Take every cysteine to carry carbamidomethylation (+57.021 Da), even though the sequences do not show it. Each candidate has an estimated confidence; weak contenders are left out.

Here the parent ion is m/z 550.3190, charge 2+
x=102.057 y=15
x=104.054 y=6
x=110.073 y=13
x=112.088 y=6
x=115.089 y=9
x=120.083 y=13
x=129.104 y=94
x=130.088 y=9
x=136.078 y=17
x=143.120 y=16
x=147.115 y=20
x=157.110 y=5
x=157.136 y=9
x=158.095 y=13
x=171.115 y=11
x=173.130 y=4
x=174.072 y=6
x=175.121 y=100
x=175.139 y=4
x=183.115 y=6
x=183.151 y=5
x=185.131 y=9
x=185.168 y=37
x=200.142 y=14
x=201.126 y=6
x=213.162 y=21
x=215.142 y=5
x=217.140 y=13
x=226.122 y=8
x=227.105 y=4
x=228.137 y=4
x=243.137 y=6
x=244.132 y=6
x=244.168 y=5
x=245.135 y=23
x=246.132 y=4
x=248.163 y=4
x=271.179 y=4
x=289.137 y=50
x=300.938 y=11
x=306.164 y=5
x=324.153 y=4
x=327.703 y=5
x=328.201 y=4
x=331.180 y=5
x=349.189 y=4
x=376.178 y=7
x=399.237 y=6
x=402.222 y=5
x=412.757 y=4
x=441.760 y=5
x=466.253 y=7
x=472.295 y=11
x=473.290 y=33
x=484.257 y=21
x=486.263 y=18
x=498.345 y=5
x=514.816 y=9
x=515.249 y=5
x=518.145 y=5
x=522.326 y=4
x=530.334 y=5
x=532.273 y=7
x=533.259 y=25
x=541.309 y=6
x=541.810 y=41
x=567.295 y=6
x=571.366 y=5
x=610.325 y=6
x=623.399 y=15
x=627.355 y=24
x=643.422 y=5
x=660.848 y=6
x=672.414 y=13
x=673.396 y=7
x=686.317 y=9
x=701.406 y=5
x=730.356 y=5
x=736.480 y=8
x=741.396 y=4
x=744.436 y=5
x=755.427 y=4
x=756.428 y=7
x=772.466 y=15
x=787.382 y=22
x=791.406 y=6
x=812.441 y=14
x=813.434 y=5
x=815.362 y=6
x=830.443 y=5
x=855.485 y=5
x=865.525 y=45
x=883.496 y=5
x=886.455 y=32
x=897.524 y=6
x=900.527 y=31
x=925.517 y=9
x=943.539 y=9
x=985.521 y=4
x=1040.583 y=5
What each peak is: 102.06 [imm(E)], 112.09 [imm(R-NH3)], 157.11 [y_1-H2O], 158.10 [y_1-NH3], 175.12 [y_1], 271.18 [y_2-NH3], 399.24 [b_3], 473.29 [y_4], 541.31 [p-H2O++], 541.81 [p-NH3++], 610.33 [b_5-NH3], 627.36 [b_5], 701.41 [y_6], 741.40 [b_6], 812.44 [b_7], 813.43 [y_7-NH3], 830.44 [y_7], 897.52 [a_8], 925.52 [b_8], 943.54 [y_8]
Call: RLELDNAIR
Conf.: 90%
Chemical formula: C46H82N16O15 | Bonds covered: 7 of 8 | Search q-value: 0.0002 | Protein match: Ferredoxin--NADP reductase (RAK27_00045, A0AAW9JNY8) | Position in protein: 128-136 | Residues the ladder does not order: L4-D5
Probable second peptide in the scan: AKQELELIR/2 at m/z 550.33, with 200.14 [b_2], 328.20 [b_3], 530.33 [y_4], 643.42 [y_5], 772.47 [y_6], 900.53 [y_7]

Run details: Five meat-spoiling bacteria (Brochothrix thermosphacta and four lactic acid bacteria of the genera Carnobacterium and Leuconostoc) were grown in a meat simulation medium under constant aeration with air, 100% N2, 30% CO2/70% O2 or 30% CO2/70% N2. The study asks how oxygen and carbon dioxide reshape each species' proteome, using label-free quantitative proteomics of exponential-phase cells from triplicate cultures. Recorded for this sample: material: bacterial cells; medium: meat simulation medium; time: exponential growth phase. Proteins were subjected to digestion with trypsin. Recorded with HCD fragmentation (instrument: Q Exactive HF-X).